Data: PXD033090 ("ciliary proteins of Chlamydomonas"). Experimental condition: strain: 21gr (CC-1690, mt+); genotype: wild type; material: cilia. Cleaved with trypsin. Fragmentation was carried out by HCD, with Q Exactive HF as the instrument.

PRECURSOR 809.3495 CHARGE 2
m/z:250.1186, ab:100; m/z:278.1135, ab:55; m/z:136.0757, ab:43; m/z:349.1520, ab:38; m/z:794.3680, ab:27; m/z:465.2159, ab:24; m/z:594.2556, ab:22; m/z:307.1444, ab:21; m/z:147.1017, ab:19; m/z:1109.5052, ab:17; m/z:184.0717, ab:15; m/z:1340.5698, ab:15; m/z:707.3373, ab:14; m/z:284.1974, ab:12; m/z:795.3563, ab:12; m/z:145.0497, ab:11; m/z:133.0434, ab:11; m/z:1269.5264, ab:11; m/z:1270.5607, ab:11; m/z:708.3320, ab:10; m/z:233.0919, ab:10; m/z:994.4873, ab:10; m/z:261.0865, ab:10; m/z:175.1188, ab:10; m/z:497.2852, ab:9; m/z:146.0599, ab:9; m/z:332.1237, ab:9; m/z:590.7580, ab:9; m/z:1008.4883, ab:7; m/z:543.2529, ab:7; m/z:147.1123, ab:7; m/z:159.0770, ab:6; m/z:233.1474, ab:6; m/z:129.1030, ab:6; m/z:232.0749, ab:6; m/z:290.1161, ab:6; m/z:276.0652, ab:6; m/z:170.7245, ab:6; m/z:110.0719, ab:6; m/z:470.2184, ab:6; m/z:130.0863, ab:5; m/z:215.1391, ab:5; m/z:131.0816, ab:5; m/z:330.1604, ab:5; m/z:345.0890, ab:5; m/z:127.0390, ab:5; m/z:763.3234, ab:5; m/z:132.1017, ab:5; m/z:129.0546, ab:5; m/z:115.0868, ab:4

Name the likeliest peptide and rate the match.
NYAC[Carbamidomethyl]DSLSIESAC[Carbamidomethyl]K
Est. probability: 99%
Runners-up: none

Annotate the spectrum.
- y1, 147.1123
- y2, 307.1444
- y4, 465.2159
- y5, 594.2556
- y6, 707.3373
- y7, 794.3680
- y9, 994.4873
- y10, 1109.5052
- y11, 1269.5264
- y12, 1340.5698
- b2, 278.1135
- b3, 349.1520
- y1-H2O, 129.1030
- y1-NH3, 130.0863
- y2-NH3, 290.1161
- b2-NH3, 261.0865
- b3-NH3, 332.1237
- a2, 250.1186
- int SA-CO, 131.0816
- int SA, 159.0770
- int AC[Carbamidomethyl], 232.0749
- int C[Carbamidomethyl]D, 276.0652
- imm(C(cam)), 133.0434
- imm(Y), 136.0757

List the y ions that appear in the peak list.
y1, y2, y4, y5, y6, y7, y9, y10, y11 and y12.

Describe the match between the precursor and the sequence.
Computed m/z 809.3478, giving +2.1 ppm error.

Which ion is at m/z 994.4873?
The peak at m/z 994.4873 belongs to y9, i.e. the last 9 residues (SLSIESACK), charge 1+.